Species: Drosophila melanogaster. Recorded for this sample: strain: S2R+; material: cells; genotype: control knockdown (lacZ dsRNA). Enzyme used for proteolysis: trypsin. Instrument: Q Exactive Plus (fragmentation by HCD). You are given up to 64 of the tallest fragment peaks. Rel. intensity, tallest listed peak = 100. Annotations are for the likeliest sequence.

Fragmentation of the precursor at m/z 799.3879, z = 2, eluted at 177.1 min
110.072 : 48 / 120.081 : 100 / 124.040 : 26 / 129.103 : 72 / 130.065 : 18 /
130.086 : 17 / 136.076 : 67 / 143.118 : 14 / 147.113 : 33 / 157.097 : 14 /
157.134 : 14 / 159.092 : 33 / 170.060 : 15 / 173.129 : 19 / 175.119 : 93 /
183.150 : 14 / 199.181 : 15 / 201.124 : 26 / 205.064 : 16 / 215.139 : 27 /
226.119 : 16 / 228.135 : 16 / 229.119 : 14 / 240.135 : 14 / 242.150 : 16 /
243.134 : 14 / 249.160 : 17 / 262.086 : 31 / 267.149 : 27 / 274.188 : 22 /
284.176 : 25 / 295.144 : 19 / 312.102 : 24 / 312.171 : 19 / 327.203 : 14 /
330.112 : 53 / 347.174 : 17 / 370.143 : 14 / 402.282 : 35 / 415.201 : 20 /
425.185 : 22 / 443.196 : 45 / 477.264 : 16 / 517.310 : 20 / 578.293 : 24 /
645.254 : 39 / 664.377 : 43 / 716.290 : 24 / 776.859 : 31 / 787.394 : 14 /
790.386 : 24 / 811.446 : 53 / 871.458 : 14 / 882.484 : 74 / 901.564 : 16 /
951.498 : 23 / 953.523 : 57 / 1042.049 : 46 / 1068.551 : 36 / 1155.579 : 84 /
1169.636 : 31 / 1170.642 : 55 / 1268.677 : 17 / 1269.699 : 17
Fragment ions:
120.08 → Imm-F
173.13 → int(IS-CO)
175.12 → y1
201.12 → int(IS)
215.14 → int(TI)
267.15 → int(FF-CO)
274.19 → y2
295.14 → int(FF)
312.10 → b2-H2O
330.11 → b2
402.28 → y3
415.20 → a3
425.19 → b3-H2O
443.20 → b3
477.26 → y8²⁺
517.31 → y4
578.29 → y10²⁺
645.25 → b5
664.38 → y5
716.29 → b6
790.39 → p-H2O²⁺
811.45 → y6
882.48 → y7
953.52 → y8
1068.55 → y9
1155.58 → y10
Call: C(+125.05)TISDAAFFDKVR
Confidence in the match: 99%
Alternative assignments: n/a
Elemental formula: C71H108N18O22S
Calculated mass: 1596.7606 Da
Error: +0.4 ppm
Explained intensity: 53%
Bond coverage: 11 of 12
Taxon: Drosophila melanogaster
Neutral mass: 1596.761 Da